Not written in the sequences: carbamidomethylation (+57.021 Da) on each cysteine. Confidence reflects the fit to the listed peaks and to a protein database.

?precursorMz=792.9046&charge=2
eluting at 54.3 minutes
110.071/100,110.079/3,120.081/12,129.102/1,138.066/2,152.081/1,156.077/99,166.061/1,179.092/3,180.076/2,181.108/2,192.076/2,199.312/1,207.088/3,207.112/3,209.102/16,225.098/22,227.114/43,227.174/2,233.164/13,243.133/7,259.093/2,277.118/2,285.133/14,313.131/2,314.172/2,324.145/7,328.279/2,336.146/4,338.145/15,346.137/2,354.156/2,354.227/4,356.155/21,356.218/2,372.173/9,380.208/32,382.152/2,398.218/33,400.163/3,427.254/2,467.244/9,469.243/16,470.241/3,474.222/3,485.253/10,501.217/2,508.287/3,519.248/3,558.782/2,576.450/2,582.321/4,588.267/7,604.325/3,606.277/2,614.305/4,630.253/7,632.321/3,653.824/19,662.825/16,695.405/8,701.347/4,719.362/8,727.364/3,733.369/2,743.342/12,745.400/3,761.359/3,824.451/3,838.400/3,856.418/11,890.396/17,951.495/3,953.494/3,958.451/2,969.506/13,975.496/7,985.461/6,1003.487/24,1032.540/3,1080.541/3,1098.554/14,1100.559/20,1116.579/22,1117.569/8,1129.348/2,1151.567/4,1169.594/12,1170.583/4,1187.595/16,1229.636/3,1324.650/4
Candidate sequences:
  LFHSFEELLLEAH, probability 99%
Mods: none
Formula: C75H109N17O21
Calculated monoisotopic mass: 1583.7984 Da
Precursor mass error: -2.4 ppm
Bond coverage: 11 of 12
From protein: RWD domain-containing protein 2A (RWDD2A, Q9UIY3)
Protein positions: 238-250
Organism: Homo sapiens
Neutral mass: 1583.795 Da
Residues whose order the peaks leave open: L1-F2
Fragment assignments:
110.071: immonium H
156.077: y1
227.114: y2
398.218: b3
380.208: b3-18
1003.487: b8
225.098: internal HS
1116.579: b9
356.155: y3
1100.559: y9
653.824: y11-18^2
890.396: b7
1187.595: y10
662.825: y11^2
209.102: y2-18
469.243: y4
338.145: y3-18
1098.554: b9-18
285.133: internal FH
233.164: a2
743.342: b6-18
1169.594: y10-18
120.081: immonium F
485.253: b4
467.244: b4-18
372.173: b6-18^2
695.405: y6
975.496: a8
243.133: internal EL
985.461: b8-18
1324.650: y11
614.305: b5-18
582.321: y5
824.451: y7
761.359: b6
1229.636: b10
604.325: a5
953.494: y8
727.364: y12-18^2
207.088: internal HS-18
632.321: b5
227.174: internal LL
427.254: internal LLEA
558.782: b9^2
314.172: internal LEA
733.369: a6
277.118: internal FE
138.066: y1-18
356.218: internal ELL
259.093: internal EE

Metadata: The analysed material came from Homo sapiens. Fragment ions were generated by HCD.